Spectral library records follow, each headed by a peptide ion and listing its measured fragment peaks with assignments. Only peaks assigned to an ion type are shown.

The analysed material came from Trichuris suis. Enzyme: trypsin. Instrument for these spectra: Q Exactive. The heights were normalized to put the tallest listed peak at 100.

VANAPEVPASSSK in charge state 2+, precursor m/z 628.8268
87.056 <22.82> = imm(N)
129.102 <54.44> = y(1)-H2O
130.086 <20.54> = y(1)-NH3
143.118 <22.38> = a(2)
147.113 <29.04> = y(1)
158.092 <18.17> = int AN-CO
171.113 <33.08> = b(2)
186.088 <20.24> = int AN
197.129 <7.09> = int VP
227.103 <16.47> = int PE
257.125 <8.28> = int ANA
285.155 <58.65> = b(3)
326.171 <15.36> = int PEV
328.198 <10.97> = a(4)
356.193 <13.21> = b(4)
408.209 <9.24> = y(4)
451.235 <23.82> = y(9)^2
558.289 <7.55> = y(6)-H2O
576.299 <100.00> = y(6)
675.367 <22.82> = y(7)
804.414 <11.77> = y(8)
901.464 <80.02> = y(9)
972.505 <8.61> = y(10)
How sure: 0.99

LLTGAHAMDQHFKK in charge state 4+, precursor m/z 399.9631
120.081 <18.49> = imm(F)
129.103 <48.26> = y(1)-H2O
130.086 <15.57> = y(1)-NH3
147.113 <17.56> = y(1)
199.181 <100.00> = a(2)
227.176 <28.40> = b(2)
266.125 <13.80> = int GAH
275.209 <8.41> = y(2)
335.690 <7.66> = y(5)-NH3^2
367.172 <9.64> = int TGAH
422.275 <15.17> = y(3)
685.834 <11.02> = y(12)^2
802.411 <7.49> = y(6)
933.469 <7.74> = y(7)
1004.490 <9.80> = y(8)
How sure: 0.99

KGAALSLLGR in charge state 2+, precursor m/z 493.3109
84.081 <100.00> = imm(K-NH3)
86.097 <26.66> = imm(L/I)
101.108 <7.46> = a(1)
169.097 <4.93> = b(2)-NH3
175.119 <9.00> = y(1)
186.124 <4.14> = b(2)
240.134 <4.71> = b(3)-NH3
257.161 <4.36> = b(3)
311.172 <4.00> = b(4)-NH3
328.199 <7.20> = b(4)
345.223 <3.52> = y(3)
441.285 <3.92> = b(5)
458.307 <3.80> = y(4)
484.800 <4.66> = p-NH3^2
545.340 <22.07> = y(5)
658.425 <16.67> = y(6)
729.459 <14.38> = y(7)
800.497 <11.93> = y(8)
857.519 <39.48> = y(9)
How sure: 0.99

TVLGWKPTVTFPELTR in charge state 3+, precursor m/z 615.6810
159.092 <38.75> = imm(W)
173.129 <100.00> = a(2)
175.119 <18.23> = y(1)
187.144 <9.92> = int LT-CO
199.108 <7.86> = int PT
201.123 <33.01> = b(2)
215.139 <8.18> = int LT
227.103 <6.93> = int PE
308.177 <20.61> = y(5)^2
315.180 <7.56> = int WK
389.251 <12.81> = y(3)
518.294 <14.25> = y(4)
598.318 <6.08> = y(5)-NH3
762.416 <11.69> = y(6)
863.462 <15.11> = y(7)
1160.631 <67.09> = y(10)
How sure: 0.99